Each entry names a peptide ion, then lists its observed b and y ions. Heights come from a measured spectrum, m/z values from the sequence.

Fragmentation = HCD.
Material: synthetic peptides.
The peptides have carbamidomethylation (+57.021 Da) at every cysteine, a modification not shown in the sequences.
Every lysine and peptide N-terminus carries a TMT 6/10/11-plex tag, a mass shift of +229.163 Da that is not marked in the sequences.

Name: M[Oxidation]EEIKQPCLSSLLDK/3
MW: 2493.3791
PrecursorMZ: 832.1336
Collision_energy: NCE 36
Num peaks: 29
376.276 100 y1
377.206 6 b1
491.303 28 y2
506.248 4 b2
553.320 11 b5²⁺
604.387 31 y3
617.349 28 b6²⁺
631.355 6 y9²⁺
635.291 6 b3
717.471 17 y4
745.891 12 b8²⁺
748.375 3 b4
802.433 7 b9²⁺
804.503 27 y5
845.949 5 b10²⁺
874.013 15 y11²⁺
889.465 6 b11²⁺
891.535 45 y6
930.555 11 y12²⁺
946.007 3 b12²⁺
995.076 12 y13²⁺
1002.549 2 b13²⁺
1004.619 20 y7
1059.598 16 y14²⁺
1105.633 4 b5
1164.650 8 y8
1233.691 5 b6
1261.702 64 y9
1389.761 7 y10

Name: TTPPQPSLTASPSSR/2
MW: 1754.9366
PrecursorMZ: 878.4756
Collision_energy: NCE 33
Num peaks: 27
175.119 11 y1
262.151 2 y2
331.218 49 b1
432.266 100 b2
446.236 13 y4
501.764 2 y10²⁺
529.318 2 b3
533.268 9 y5
604.305 6 y6
614.320 4 y12²⁺
662.846 87 y13²⁺
705.353 8 y7
713.370 3 y14²⁺
754.430 31 b5
818.437 4 y8
851.482 2 b6
905.469 4 y9
938.514 3 b7
1002.521 40 y10
1051.599 4 b8
1130.580 5 y11
1152.646 3 b9
1223.683 2 b10
1227.633 21 y12
1310.715 5 b11
1324.686 55 y13
1425.733 12 y14

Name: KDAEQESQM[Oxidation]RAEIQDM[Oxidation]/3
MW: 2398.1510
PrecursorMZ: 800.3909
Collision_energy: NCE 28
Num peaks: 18
166.053 20 y1
281.080 60 y2
351.731 100 b2²⁺
387.250 10 b3²⁺
409.139 40 y3
451.771 50 b4²⁺
515.800 20 b5²⁺
522.223 10 y4
580.322 50 b6²⁺
623.838 20 b7²⁺
687.867 20 b8²⁺
761.385 20 b9²⁺
874.954 20 b11²⁺
939.475 60 b12²⁺
996.017 80 b13²⁺
1060.046 60 b14²⁺
1117.560 20 b15²⁺
1240.530 10 y10